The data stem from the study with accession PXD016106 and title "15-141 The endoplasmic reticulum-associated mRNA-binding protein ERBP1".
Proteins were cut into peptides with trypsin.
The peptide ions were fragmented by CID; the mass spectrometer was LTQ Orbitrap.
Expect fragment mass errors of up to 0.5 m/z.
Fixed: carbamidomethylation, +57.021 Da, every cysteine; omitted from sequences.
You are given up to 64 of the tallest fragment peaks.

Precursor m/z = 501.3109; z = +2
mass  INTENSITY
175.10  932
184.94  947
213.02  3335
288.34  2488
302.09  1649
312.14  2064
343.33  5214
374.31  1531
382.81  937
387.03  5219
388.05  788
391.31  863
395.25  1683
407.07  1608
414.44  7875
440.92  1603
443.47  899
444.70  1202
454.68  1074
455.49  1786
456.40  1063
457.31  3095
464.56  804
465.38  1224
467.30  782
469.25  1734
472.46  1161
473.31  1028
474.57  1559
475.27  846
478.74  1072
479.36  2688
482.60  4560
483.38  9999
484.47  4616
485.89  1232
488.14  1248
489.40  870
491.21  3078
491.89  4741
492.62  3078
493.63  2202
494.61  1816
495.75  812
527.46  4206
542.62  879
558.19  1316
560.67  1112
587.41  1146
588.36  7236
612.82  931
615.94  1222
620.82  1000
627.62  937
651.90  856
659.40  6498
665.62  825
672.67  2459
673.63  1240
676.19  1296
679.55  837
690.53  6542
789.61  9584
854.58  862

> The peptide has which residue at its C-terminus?
R, that is, arginine.

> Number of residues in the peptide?
It contains 9 residues.

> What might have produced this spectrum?
IVVYLAPAR [99%]

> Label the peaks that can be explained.
175.10 y1, 343.33 y3, 414.44 y4, 457.31 b4-H2O, 475.27 b4, 492.62 p-H2O(2+), 527.46 y5, 588.36 b5, 659.40 b6, 690.53 y6, 789.61 y7

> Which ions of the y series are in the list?
y1, y3, y4, y5, y6 and y7.

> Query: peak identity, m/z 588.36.
The ion observed at m/z 588.36 is b5. It represents the first 5 residues (IVVYL), charge 1+.